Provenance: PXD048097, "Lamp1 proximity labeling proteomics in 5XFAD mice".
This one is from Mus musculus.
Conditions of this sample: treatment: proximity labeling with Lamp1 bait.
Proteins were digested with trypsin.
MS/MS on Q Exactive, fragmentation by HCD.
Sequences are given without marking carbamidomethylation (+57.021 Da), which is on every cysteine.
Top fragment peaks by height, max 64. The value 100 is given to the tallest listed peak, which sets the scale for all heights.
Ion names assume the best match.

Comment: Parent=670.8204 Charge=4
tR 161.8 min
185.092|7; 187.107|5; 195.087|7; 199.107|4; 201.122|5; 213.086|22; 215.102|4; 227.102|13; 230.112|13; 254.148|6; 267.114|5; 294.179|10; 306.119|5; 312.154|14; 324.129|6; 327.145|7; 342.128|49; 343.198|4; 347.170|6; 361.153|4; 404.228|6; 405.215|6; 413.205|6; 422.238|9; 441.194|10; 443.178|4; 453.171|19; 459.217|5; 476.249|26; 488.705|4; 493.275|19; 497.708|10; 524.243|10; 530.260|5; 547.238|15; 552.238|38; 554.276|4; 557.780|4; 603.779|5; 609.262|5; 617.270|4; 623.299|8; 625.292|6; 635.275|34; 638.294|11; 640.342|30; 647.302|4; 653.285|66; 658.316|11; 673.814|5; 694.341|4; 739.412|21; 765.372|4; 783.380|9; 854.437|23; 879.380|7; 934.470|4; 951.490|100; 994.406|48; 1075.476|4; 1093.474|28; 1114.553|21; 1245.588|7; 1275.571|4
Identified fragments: 185.092 (internal PD-CO), 187.107 (internal DV-CO), 195.087 (b(2)+), 199.107 (internal TP), 201.122 (internal VT), 213.086 (internal PD), 215.102 (internal DV), 227.102 (internal PE), 230.112 (internal SAA), 294.179 (y(2)+), 306.119 (b(3)-H2O+), 312.154 (internal PDV), 324.129 (b(3)+), 327.145 (b(6)++), 342.128 (internal PED), 343.198 (internal LSAA), 347.170 (internal FAQ), 361.153 (internal SAAM), 404.228 (y(3)-H2O+), 405.215 (y(3)-NH3+), 422.238 (y(3)+), 441.194 (internal PEDV), 443.178 (internal TPED), 453.171 (b(4)+), 476.249 (y(8)++), 488.705 (b(9)-H2O++), 493.275 (y(4)+), 497.708 (b(9)++), 524.243 (a(5)+), 530.260 (internal PDVFA), 547.238 (b(10)++), 552.238 (b(5)+), 554.276 (internal PEDVL), 557.780 (y(9)++), 603.779 (b(11)++), 623.299 (y(10)++), 625.292 (a(6)+), 635.275 (b(6)-H2O+), 638.294 (b(12)-H2O++), 640.342 (y(5)+), 647.302 (b(12)++), 653.285 (b(6)+), 658.316 (internal PDVFAQ), 673.814 (b(13)-H2O++), 694.341 (y(12)++), 739.412 (y(6)+), 854.437 (y(7)+), 879.380 (b(8)+), 934.470 (y(8)-NH3+), 951.490 (y(8)+), 994.406 (b(9)+), 1093.474 (b(10)+), 1114.553 (y(9)+), 1245.588 (y(10)+), 1275.571 (b(12)-H2O+)
Peptide: HGEEVTPEDVLSAAMYPDVFAQFK 99%
Modified residues: none; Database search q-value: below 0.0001